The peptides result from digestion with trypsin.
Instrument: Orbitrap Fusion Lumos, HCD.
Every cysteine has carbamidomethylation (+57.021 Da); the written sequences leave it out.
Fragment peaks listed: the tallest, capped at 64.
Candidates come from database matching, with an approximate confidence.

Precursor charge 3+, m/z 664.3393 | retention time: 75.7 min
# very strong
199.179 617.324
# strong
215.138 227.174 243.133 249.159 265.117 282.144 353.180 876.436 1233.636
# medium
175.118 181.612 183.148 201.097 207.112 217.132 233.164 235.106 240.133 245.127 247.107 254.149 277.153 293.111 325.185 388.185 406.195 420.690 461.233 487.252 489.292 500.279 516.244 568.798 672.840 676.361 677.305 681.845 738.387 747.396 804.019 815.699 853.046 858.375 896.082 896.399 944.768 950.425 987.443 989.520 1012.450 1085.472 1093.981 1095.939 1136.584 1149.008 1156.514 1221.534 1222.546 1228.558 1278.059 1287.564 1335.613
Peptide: [-17.0265]-QAVAYLEPFIEASKEQGK
Match confidence: near certain
Modified residues: cyclisation to pyroglutamate on the N-terminus | Formula: C91H139N21O29 | Intensity explained: 43% | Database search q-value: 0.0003 | Measured neutral mass: 1989.996 Da
Interpreted peaks: 254.15 -> a_3 | 265.12 -> b_3-NH3 | 282.14 -> b_3 | 325.19 -> a_4 | 353.18 -> b_4 | 388.19 -> internal YLE-H2O | 406.20 -> internal YLE | 461.23 -> y_4 | 487.25 -> internal LEPF | 516.24 -> b_5 | 568.80 -> y_10(2+) | 617.32 -> y_11(2+) | 672.84 -> y_12-H2O(2+) | 676.36 -> y_6 | 681.85 -> y_12(2+) | 738.39 -> y_13(2+) | 747.40 -> y_7 | 876.44 -> y_8 | 989.52 -> y_9 | 1136.58 -> y_10 | 1233.64 -> y_11